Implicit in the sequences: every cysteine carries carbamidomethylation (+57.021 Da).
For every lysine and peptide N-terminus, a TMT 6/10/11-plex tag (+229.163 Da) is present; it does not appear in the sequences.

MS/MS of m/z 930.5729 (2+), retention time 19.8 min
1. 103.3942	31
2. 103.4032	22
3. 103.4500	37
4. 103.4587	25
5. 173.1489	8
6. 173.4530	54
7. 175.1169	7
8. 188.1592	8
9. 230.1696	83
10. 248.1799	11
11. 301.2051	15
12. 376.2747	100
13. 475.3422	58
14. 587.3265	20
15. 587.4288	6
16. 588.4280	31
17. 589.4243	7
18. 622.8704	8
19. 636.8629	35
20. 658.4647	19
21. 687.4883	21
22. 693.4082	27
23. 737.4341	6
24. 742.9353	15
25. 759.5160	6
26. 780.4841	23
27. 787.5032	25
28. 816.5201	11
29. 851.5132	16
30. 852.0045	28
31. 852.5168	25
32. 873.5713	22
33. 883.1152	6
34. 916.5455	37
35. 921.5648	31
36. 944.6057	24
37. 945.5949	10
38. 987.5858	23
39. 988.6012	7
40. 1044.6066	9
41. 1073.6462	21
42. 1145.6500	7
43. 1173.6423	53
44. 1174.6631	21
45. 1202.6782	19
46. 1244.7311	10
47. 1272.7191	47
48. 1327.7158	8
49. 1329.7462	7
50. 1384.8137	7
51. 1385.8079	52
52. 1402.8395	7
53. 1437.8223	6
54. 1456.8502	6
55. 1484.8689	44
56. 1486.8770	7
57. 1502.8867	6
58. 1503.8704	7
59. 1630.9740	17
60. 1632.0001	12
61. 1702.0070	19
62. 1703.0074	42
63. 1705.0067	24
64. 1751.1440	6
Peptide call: AKEEAGEVIVK
Probability correct: 99%
Elemental formula: C75[13C]12H149N16[15N]3O24
Calculated monoisotopic mass: 1859.1336 Da
Bonds covered: 10 of 10
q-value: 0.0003
Precursor neutral mass: 1859.131 Da
Order not fixed by the main ion series: none
Explained peaks: 230.1696: whole tag, 301.2051: b1, 376.2747: y1, 475.3422: y2, 587.3265: b7 2+, 588.4280: y3, 636.8629: b8 2+, 658.4647: b2, 687.4883: y4, 693.4082: b9 2+, 742.9353: b10 2+, 759.5160: a3, 780.4841: y10 2+, 787.5032: b3, 873.5713: y6, 916.5455: b4, 921.5648: precursor-H2O 2+, 944.6057: y7, 987.5858: b5, 1044.6066: b6, 1073.6462: y8, 1145.6500: a7, 1173.6423: b7, 1202.6782: y9, 1272.7191: b8, 1385.8079: b9, 1484.8689: b10

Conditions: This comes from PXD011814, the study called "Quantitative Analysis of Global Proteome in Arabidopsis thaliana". The sample analysed here came from Arabidopsis thaliana. Recorded for this sample: material: seedling. The enzyme used for digestion was trypsin. Fragment spectra were generated by HCD and measured on Q Exactive.